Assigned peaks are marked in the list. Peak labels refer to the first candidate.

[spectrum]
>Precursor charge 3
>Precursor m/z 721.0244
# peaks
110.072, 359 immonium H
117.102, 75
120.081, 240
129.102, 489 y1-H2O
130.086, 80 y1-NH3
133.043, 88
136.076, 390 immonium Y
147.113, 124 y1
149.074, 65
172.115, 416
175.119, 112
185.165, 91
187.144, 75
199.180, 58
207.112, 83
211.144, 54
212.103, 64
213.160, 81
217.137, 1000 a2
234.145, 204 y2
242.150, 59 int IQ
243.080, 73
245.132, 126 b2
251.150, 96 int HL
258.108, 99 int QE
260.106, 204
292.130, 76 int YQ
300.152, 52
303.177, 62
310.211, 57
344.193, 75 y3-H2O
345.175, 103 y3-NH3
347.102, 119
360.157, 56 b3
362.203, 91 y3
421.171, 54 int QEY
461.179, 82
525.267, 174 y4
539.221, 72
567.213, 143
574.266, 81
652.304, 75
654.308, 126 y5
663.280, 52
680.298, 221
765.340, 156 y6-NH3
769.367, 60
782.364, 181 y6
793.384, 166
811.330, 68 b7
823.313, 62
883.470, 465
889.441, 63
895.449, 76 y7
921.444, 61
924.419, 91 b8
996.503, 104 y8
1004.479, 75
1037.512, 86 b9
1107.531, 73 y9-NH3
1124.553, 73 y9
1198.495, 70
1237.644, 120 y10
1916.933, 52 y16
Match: MLDENAHLIQTIQEYQSK (confident)
Modified residues: none | Chemical formula: C93H149N25O32S | Calculated mass: 2160.0521 Da | Bond coverage: 13 of 17 | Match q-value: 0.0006 | Protein: Basic proline-rich protein (LOC118273168, A0A2H1X1N6) | Organism: Spodoptera frugiperda | Observed mass: 2160.051 Da | Residues the ladder does not order: M1-L2, E4-H7

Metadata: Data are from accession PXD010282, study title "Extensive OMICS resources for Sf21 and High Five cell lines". Organisms in this study: Spodoptera frugiperda and Trichoplusia ni. Conditions of this sample: strain: Sf21; material: cells; extract: tryptic peptides, high pH reversed-phase prefractionated; method: MaxQuant Andromeda peak list, HCD FTMS. The protein sample was treated with trypsin for digestion. Note that fragments of known charge are reported as if singly charged.